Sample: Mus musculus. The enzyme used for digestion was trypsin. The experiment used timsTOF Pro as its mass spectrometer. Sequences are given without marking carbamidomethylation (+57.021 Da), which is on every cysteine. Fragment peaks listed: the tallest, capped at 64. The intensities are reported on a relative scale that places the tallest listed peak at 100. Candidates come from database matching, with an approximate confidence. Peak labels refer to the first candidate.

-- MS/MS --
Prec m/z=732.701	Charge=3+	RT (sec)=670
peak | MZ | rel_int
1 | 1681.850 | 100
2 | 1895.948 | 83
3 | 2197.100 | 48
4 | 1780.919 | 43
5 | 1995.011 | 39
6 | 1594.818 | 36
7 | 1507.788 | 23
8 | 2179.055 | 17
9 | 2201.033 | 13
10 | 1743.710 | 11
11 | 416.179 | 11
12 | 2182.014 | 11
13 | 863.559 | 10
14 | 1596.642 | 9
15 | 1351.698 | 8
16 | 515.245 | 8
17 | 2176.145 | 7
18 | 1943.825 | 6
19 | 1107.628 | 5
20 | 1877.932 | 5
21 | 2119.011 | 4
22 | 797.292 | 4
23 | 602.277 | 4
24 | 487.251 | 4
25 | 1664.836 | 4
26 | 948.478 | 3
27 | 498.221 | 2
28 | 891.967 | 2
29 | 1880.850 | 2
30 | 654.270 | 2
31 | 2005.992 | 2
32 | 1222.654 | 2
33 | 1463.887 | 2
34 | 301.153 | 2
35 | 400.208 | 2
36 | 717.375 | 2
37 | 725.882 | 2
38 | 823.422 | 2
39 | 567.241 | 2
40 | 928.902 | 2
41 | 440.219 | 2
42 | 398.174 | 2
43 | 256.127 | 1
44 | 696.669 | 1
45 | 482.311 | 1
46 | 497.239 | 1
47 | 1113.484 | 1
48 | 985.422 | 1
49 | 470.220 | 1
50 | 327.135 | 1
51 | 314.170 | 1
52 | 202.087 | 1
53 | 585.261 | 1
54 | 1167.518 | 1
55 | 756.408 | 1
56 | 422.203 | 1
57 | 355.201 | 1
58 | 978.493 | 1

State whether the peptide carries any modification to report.
No, there is none to report.

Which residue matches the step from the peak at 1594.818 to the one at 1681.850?
Subtraction gives 87.032, which matches the residue mass of serine (S) (87.032).

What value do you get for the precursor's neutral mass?
(m/z − 1.00728) × 3 = 2195.081 Da.

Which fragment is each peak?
{"482.31": "y4", "863.56": "y7 +PKR", "1107.63": "y9 +ED", "1222.65": "y10 +D", "1351.70": "y11 +E", "725.88": "y12++ +V", "1507.79": "y13 +G", "1594.82": "y14 +S", "1681.85": "y15 +S", "1780.92": "y16 +V", "1895.95": "y17 +D", "948.48": "y17++", "1995.01": "y18 +V", "301.15": "b3 +SNV", "416.18": "b4 +D", "515.25": "b5 +V", "602.28": "b6 +S", "717.38": "y12-NH3++", "1664.84": "y15-NH3", "1877.93": "y17-H2O", "497.24": "b5-H2O", "498.22": "b5-NH3", "487.25": "a5", "314.17": "VDV internal"}

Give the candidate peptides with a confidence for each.
SNVDVSSGVEDEDPKRPLPR, 0.99